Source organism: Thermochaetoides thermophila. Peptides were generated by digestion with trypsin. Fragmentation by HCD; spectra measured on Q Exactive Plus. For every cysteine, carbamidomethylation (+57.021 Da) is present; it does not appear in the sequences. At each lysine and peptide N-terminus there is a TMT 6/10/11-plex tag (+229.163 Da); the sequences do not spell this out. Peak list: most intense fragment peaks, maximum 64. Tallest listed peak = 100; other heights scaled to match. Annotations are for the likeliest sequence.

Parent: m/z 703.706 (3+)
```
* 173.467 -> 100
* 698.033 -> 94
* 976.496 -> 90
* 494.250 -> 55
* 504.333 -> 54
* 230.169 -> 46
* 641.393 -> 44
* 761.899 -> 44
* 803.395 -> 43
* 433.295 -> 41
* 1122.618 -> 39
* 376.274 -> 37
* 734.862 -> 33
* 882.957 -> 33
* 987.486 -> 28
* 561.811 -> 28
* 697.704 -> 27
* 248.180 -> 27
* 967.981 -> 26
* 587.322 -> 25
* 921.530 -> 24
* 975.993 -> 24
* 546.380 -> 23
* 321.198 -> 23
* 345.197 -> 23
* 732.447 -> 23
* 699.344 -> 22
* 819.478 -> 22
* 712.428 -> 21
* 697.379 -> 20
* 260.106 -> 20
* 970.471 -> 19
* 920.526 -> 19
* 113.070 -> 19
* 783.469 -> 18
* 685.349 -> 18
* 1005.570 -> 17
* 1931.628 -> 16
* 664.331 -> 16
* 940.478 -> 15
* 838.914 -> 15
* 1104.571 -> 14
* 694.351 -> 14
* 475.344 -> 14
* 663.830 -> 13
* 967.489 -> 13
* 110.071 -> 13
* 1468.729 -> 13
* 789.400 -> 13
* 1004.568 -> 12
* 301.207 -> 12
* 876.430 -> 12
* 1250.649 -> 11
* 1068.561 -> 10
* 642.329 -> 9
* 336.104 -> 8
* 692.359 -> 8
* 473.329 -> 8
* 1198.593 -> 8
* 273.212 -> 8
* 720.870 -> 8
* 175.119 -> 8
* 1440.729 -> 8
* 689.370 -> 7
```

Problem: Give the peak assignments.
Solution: y1 +K = 376.274 | y2 +G = 433.295 | y3 +A = 504.333 | y4 +H = 641.393 | y4^2+ = 321.198 | y5 +A = 712.428 | y6 +A = 783.469 | y9 +PNQ = 1122.618 | y9^2+ = 561.811 | y11^2+ +RD = 697.379 | y12^2+ +E = 761.899 | y14^2+ +LE = 882.957 | b1 +D = 345.197 | b3 +LE = 587.322 | b6 +ERD = 987.486 | b6^2+ = 494.250 | b8 +PN = 1198.593 | b9^2+ +Q = 663.830 | b10^2+ +A = 699.344 | b11 +A = 1468.729 | b11^2+ = 734.862 | b12^2+ +H = 803.395 | b13^2+ +A = 838.914 | b6-NH3 = 970.471 | a11 = 1440.729 | parent-H2O^3+ = 697.704 | parent-NH3^3+ = 698.033 | imm H = 110.071 | cleaved tag = 230.169 | b9^2+ 13C = 664.331

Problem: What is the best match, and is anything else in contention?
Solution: DLEERDPNQAAHAGK
Confidence: 99%

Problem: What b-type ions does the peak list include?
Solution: b1, b3, b6, b8, b9, b10, b11, b12 and b13.

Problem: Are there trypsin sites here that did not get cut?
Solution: The count is 1, after R5.

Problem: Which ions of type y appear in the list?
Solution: y1, y2, y3, y4, y5, y6, y9, y11, y12 and y14.

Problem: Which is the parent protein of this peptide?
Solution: ADP-ribosylation factor GTPase-activating protein (CTHT_0054320, G0SBP6, Chaetomium thermophilum), residues 550 to 564.